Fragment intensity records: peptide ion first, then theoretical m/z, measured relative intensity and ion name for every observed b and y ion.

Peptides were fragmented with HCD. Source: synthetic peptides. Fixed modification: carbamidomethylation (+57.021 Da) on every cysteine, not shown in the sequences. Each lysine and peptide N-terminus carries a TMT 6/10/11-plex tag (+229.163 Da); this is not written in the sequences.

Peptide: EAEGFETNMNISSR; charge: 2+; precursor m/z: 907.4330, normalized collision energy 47
175.119	63	y1
262.151	14	y2
349.183	19	y3
359.213	100	b1
430.250	42	b2
462.267	10	y4
559.292	57	b3
576.310	3	y5
616.314	77	b4
707.350	4	y6
763.382	38	b5
821.393	5	y7
892.425	25	b6
922.441	4	y8
993.473	5	b7
1107.516	8	b8
1255.574	4	y11

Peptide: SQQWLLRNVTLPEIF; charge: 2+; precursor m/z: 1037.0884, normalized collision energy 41
166.086	25	y1
279.170	27	y2
317.202	65	b1
445.261	61	b2
505.266	20	y4
571.338	38	b7++
573.319	100	b3
628.359	47	b8++
677.893	39	b9++
728.417	63	b10++
759.399	92	b4
784.959	32	b11++
833.486	10	b12++
872.483	96	b5
898.007	24	b13++
985.567	41	b6
1141.668	8	b7
1201.694	8	y10
1255.711	8	b8
1314.778	5	y11

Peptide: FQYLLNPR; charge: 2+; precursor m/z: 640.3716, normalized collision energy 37
175.119	28	y1
272.172	59	y2
377.239	46	b1
386.215	13	y3
499.299	14	y4
505.297	66	b2
612.383	16	y5
668.361	96	b3
775.446	31	y6
781.445	100	b4
894.529	62	b5
903.505	49	y7
1008.572	52	b6

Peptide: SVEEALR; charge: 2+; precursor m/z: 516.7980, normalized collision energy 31
175.119	100	y1
288.203	3	y2
317.202	10	b1
359.240	39	y3
416.271	7	b2
488.283	26	y4
545.313	29	b3
617.325	10	y5
674.356	61	b4
716.394	12	y6
745.393	80	b5
858.477	50	b6

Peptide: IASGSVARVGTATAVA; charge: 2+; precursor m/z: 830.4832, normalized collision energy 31
189.123	5	y2
343.254	45	b1
361.208	1	y4
414.291	24	b2
486.295	7	b8++
501.323	11	b3
535.830	2	b9++
558.345	3	b4
564.340	2	b10++
614.864	3	b11++
645.377	5	b5
650.383	8	b12++
700.907	24	b13++
736.425	70	b14++
744.445	6	b6
785.959	100	b15++
815.482	9	b7
845.484	3	y9
916.521	4	y10
971.584	2	b8
1015.589	2	y11
1070.652	1	b9
1102.621	2	y12
1159.643	8	y13
1246.675	15	y14
1299.758	2	b12
1317.712	29	y15
1471.843	2	b14

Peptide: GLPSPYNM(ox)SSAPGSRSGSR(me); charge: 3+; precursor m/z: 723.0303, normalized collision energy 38
189.135	19	y1
287.192	46	b1
288.664	6	y5++
333.188	4	y3
400.276	100	b2
409.217	25	y8++
420.220	7	y4
444.736	19	y9++
488.252	25	y10++
497.328	4	b3
531.768	20	y11++
584.361	88	b4
605.286	3	y12++
792.365	5	y15++
817.427	12	y8
835.881	2	y16++
844.477	21	b6
884.408	19	y17++
888.465	3	y9
975.497	20	y10
989.978	3	b18++
1062.529	3	y11

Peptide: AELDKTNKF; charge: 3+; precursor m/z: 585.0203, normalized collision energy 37
166.086	20	y1
301.207	20	b1
430.250	47	b2
508.313	13	b5++
523.344	20	y2
543.334	13	b3
548.350	93	y5++
605.863	13	y6++
615.858	13	b7++
637.387	20	y3
658.361	100	b4
662.405	27	y7++
726.927	33	y8++
738.435	20	y4

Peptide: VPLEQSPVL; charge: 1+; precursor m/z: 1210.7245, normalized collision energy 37
231.170	3	y2
328.223	13	y3
329.239	100	b1
415.255	4	y4
426.291	11	b2
539.375	15	b3
668.418	27	b4
796.477	23	b5
882.493	3	y8
883.509	11	b6
1079.630	2	b8

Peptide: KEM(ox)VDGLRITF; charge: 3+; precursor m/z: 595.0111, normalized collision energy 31
166.086	13	y1
267.134	16	y2
294.218	9	b1++
358.739	35	b2++
432.257	13	b3++
481.791	9	b4++
536.319	5	y4
539.304	54	b5++
567.815	18	b6++
624.357	13	b7++
649.403	9	y5
706.425	100	y6
821.452	22	y7
920.520	18	y8
1067.555	6	y9

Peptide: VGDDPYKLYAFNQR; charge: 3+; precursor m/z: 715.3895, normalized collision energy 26
175.119	3	y1
329.239	3	b1
501.287	9	b3
616.314	54	b4
634.869	1	y8++
673.890	5	b8++
755.421	4	b9++
764.927	100	y10++
790.940	4	b10++
798.389	2	y6
822.441	10	y11++
864.474	2	b11++
908.465	4	y13++
911.473	2	y7
921.496	2	b12++
985.525	3	b13++